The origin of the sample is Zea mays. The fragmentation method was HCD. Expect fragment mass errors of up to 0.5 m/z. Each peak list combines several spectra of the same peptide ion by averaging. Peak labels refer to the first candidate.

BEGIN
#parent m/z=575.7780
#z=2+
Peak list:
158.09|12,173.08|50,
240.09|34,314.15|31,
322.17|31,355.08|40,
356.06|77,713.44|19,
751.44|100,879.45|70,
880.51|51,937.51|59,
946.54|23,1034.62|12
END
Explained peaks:
158.09	y1-NH3
322.17	y2
751.44	y6
879.45	y7
880.51	y7 iso1
Top hit: AAEQTAEQFR
Assignment confidence: strong
Modified residues: none; Chemical formula: C48H75N15O18; Bond coverage: 3 of 9